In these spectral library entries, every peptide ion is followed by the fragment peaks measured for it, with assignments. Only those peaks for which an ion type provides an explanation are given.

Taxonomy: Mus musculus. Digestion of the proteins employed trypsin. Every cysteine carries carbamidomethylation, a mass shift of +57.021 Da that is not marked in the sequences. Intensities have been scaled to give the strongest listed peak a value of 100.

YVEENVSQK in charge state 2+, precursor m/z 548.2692
1. 101.071 | 13 immonium Q
2. 102.055 | 47 immonium E
3. 129.102 | 78 y1-H2O
4. 130.086 | 36 y1-NH3
5. 136.076 | 100 immonium Y
6. 147.113 | 72 y1
7. 235.144 | 82 a2
8. 257.161 | 5 y2-H2O
9. 258.143 | 10 y2-NH3
10. 263.139 | 16 b2
11. 275.171 | 9 y2
12. 355.123 | 9 int(EEN-H2O)
13. 362.204 | 27 y3
14. 373.135 | 7 int(EEN)
15. 461.266 | 6 y4
16. 575.314 | 10 y5
17. 704.359 | 13 y6
18. 815.387 | 12 y7-H2O
19. 833.399 | 48 y7
20. 932.463 | 10 y8
Chance of being right: 99%

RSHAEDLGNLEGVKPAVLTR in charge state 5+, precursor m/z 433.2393
1. 102.055 | 16 immonium E
2. 110.072 | 3 immonium H
3. 141.102 | 3 int(PA-CO)
4. 143.118 | 2 int(LG-CO)
5. 169.096 | 5 int(PA)
6. 171.112 | 3 int(LG)
7. 172.071 | 4 int(GN)
8. 175.119 | 12 y1
9. 187.070 | 3 int(EG)
10. 195.128 | 2 y3 2+
11. 200.139 | 2 int(NL-CO)
12. 201.123 | 21 int(DL-CO)
13. 215.138 | 4 int(LT)
14. 226.621 | 2 b4 2+
15. 228.133 | 3 int(NL)
16. 228.171 | 3 int(VK)
17. 229.119 | 7 int(DL)
18. 243.133 | 3 int(LE)
19. 259.141 | 2 y2-NH3
20. 268.164 | 4 int(PAV)
21. 276.167 | 11 y2
22. 285.154 | 2 int(LGN)
23. 286.138 | 2 int(DLG)
24. 291.142 | 9 b5 2+
25. 297.191 | 3 int(KPA)
26. 328.708 | 6 y6 2+
27. 339.651 | 5 b6-H2O 2+
28. 348.656 | 73 b6 2+
29. 381.200 | 10 b3
30. 383.749 | 2 y7-H2O 2+
31. 384.243 | 3 y7-NH3 2+
32. 389.250 | 26 y3
33. 392.754 | 11 y7 2+
34. 396.192 | 2 b7-H2O 2+
35. 405.198 | 21 b7 2+
36. 424.244 | 3 a4
37. 424.702 | 2 b8-H2O 2+
38. 452.238 | 5 b4
39. 470.800 | 22 y9 2+
40. 482.222 | 2 b9-NH3 2+
41. 488.321 | 6 y4
42. 490.730 | 39 b9 2+
43. 526.317 | 20 y10-H2O 2+
44. 535.321 | 15 y10 2+
45. 538.759 | 2 b10-NH3 2+
46. 547.271 | 5 b10 2+
47. 559.354 | 8 y5
48. 581.275 | 5 b5
49. 591.866 | 2 y11 2+
50. 603.280 | 2 b11-NH3 2+
51. 631.791 | 4 b12-NH3 2+
52. 639.383 | 2 y6-NH3
53. 656.408 | 100 y6
54. 696.305 | 27 b6
55. 784.505 | 7 y7
56. 809.386 | 3 b7
57. 866.409 | 18 b8
58. 980.449 | 10 b9
Chance of being right: 99%

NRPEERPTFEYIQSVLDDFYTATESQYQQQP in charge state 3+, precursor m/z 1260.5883
1. 101.071 | 27 immonium Q
2. 116.071 | 56 y1
3. 120.081 | 10 immonium F
4. 136.075 | 40 immonium Y
5. 216.098 | 13 int(QS)
6. 226.118 | 62 y2-H2O
7. 227.102 | 64 y2-NH3
8. 244.128 | 10 y2
9. 254.125 | 15 b2-NH3
10. 257.124 | 44 int(QQ)
11. 271.151 | 18 b2
12. 292.129 | 25 int(QY)
13. 354.177 | 15 y3-H2O
14. 355.159 | 17 y3-NH3
15. 372.186 | 9 y3
16. 385.184 | 16 int(QQQ)
17. 420.186 | 18 int(QYQ)
18. 482.237 | 8 b8-NH3 2+
19. 483.223 | 7 y4-NH3
20. 497.245 | 18 b4
21. 548.244 | 22 int(QYQQ)
22. 626.284 | 9 b5
23. 628.803 | 22 b10 2+
24. 710.334 | 32 b11 2+
25. 766.876 | 53 b12 2+
26. 830.906 | 80 b13 2+
27. 865.914 | 8 b14-NH3 2+
28. 874.420 | 46 b14 2+
29. 914.949 | 10 b15-H2O 2+
30. 915.446 | 12 b15-NH3 2+
31. 923.957 | 92 b15 2+
32. 980.497 | 66 b8
33. 1038.011 | 92 b17 2+
34. 1095.523 | 100 b18 2+
35. 1160.545 | 7 b19-NH3 2+
36. 1169.063 | 41 b19 2+
37. 1242.077 | 8 b20-NH3 2+
38. 1250.593 | 48 b20 2+
39. 1292.104 | 14 b21-H2O 2+
40. 1301.109 | 19 b21 2+
41. 1328.114 | 10 b22-NH3 2+
42. 1336.632 | 29 b22 2+
43. 1442.672 | 8 b24-H2O 2+
44. 1451.675 | 25 b24 2+
45. 1486.175 | 7 b25-H2O 2+
46. 1495.187 | 10 b25 2+
47. 1550.716 | 11 b26-NH3 2+
48. 1559.219 | 27 b26 2+
49. 1640.749 | 20 b27 2+
50. 1704.771 | 23 b28 2+
51. 1768.804 | 12 b29 2+
Chance of being right: 99%